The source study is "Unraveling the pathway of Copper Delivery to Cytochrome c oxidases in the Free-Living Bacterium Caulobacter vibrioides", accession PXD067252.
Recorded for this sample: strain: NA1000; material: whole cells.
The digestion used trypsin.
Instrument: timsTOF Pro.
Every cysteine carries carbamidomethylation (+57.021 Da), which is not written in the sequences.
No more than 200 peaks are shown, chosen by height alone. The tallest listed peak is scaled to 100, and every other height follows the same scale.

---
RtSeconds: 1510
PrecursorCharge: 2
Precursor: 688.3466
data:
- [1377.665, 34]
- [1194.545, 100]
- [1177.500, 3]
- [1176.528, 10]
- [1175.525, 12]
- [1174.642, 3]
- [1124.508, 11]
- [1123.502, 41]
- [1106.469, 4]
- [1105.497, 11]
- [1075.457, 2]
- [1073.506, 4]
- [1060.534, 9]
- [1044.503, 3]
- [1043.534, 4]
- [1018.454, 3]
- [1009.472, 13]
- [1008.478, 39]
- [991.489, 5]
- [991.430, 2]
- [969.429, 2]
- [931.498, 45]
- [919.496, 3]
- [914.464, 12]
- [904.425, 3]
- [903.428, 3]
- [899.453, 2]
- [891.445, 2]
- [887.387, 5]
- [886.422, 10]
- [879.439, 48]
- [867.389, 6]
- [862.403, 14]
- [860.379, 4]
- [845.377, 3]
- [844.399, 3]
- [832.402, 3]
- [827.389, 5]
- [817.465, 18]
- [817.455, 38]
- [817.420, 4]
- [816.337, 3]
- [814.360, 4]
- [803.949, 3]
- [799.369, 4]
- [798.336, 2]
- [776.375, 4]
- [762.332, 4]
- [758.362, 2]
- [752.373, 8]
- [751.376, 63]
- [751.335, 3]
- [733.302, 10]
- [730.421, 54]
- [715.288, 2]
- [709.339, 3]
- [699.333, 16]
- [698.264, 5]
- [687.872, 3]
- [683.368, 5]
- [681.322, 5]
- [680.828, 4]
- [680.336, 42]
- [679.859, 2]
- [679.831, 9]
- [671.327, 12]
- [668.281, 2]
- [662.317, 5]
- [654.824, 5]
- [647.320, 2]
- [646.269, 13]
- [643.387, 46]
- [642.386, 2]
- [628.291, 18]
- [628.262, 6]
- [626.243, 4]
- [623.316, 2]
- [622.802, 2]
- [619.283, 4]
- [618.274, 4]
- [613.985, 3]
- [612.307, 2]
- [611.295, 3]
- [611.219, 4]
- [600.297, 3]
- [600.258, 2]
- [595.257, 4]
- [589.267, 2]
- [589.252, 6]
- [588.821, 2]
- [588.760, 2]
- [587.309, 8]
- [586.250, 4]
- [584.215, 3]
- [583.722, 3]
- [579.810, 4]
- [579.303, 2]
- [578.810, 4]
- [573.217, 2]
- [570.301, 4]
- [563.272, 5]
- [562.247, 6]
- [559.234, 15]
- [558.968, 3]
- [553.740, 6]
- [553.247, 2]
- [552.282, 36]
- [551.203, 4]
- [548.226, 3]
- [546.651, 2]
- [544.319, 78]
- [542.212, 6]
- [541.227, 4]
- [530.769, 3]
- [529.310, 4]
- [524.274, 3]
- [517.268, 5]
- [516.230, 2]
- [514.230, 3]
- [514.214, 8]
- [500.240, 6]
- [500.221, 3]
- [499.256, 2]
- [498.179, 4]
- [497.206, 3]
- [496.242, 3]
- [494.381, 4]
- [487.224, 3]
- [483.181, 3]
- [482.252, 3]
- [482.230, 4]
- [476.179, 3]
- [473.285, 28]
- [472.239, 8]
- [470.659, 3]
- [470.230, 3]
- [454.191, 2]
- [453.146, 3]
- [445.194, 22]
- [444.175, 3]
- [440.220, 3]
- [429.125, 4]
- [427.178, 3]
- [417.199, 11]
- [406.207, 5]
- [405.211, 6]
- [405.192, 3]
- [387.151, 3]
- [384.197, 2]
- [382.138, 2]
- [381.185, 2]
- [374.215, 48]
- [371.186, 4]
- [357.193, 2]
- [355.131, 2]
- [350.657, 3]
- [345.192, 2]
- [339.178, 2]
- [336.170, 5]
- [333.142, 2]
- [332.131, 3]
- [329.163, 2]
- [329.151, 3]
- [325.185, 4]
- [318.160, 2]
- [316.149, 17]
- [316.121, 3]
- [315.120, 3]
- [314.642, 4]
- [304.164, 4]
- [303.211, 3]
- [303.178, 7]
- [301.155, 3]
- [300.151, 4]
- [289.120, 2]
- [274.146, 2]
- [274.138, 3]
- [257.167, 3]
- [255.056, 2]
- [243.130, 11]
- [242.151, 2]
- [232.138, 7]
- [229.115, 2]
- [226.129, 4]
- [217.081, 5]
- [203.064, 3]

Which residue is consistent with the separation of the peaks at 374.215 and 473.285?
It works out to 99.070, which fits valine (V) (residue mass 99.068).

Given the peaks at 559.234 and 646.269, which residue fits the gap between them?
Gap: 87.035 | Match: serine (S) | Residue mass: 87.032

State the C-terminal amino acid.
Arginine (R).

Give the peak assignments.
232.138 → y2
303.178 → y3
374.215 → y4
473.285 → y5
544.319 → y6
643.387 → y7
730.421 → y8
817.455 → y9
931.498 → y10
1060.534 → y11
530.769 → y11(2+)
587.309 → y12(2+)
203.064 → b2
316.149 → b3
445.194 → b4
559.234 → b5
646.269 → b6
733.302 → b7
1073.506 → b11
357.193 → y4-NH3
914.464 → y10-NH3
578.810 → y12-NH3(2+)
427.178 → b4-H2O
541.227 → b5-H2O
542.212 → b5-NH3
628.262 → b6-H2O
715.288 → b7-H2O
814.360 → b8-H2O
417.199 → a4
618.274 → a6
679.831 → precursor-NH3(2+)
242.151 → int AVA
274.138 → int SSV

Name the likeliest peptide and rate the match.
1) SDLENSSVAVAAGR (confidence 99%)